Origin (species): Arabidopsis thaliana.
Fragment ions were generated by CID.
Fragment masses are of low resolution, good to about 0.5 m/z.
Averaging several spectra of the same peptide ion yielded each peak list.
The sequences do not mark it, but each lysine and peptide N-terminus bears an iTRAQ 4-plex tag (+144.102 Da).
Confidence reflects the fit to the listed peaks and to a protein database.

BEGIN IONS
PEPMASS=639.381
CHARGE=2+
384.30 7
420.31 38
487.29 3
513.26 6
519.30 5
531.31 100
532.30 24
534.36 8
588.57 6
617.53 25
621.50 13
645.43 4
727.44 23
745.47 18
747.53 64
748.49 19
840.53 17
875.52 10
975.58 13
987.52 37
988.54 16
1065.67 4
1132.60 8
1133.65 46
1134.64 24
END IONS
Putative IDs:
1. GTVEITIEK (prob. 0.99)
Chemical formula: C51[13C]6H100N12[15N]2O18; Theoretical neutral mass: 1276.7482 Da; Bonds covered: 5 of 8; Protein's organism: Arabidopsis thaliana
Explained peaks: 384.30 = b3-H2O+, 420.31 = y2+, 513.26 = b4-H2O+, 531.31 = b4+, 532.30 = b4+ iso1, 727.44 = b6-H2O+, 745.47 = b6+, 747.53 = y5+, 748.49 = y5+ iso1, 840.53 = b7-H2O+, 975.58 = y7+, 987.52 = b8+, 988.54 = b8+ iso1